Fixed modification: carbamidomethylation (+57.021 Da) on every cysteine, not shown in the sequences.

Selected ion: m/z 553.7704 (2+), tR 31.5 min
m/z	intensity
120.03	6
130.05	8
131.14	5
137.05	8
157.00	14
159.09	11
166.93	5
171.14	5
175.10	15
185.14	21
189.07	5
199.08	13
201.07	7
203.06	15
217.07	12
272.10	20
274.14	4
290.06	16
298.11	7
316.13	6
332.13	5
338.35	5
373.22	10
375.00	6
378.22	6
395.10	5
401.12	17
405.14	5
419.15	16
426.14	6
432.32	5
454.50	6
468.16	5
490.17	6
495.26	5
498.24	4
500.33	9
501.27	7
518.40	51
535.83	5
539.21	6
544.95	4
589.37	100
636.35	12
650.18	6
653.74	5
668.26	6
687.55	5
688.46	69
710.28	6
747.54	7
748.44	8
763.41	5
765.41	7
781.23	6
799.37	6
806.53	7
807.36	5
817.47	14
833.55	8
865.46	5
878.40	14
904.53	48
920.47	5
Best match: SDSEVAGYIR(+10) 99%
Mods: a heavy SILAC label on R10
Formula: C40[13C]6H73N9[15N]4O18
Error: -1.5 ppm
Matched intensity: 57%
Species: Homo sapiens
Observed mass: 1105.526 Da
What each peak is: 589.37 is y5, 688.46 is y6, 518.40 is y4, 904.53 is y8, 185.14 is y1, 272.10 is b3-H2O, 401.12 is b4-H2O, 290.06 is b3, 419.15 is b4, 203.06 is b2, 175.10 is a2, 817.47 is y7, 500.33 is y4-H2O, 298.11 is y2, 799.37 is y7-H2O

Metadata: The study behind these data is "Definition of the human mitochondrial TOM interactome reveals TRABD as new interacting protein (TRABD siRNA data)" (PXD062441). The sample material stems from Homo sapiens. Experimental condition: strain: HEK293 Flp-In T-REx; material: whole cell lysate; medium: SILAC DMEM high glucose with 10% dialyzed FBS; time: 72 h after siRNA transfection; silac mix: TRABD siRNA versus non-targeting siRNA. The protease here was trypsin. Acquisition: HCD on Orbitrap Ascend. The fragment scans are low resolution (about ±0.5 m/z).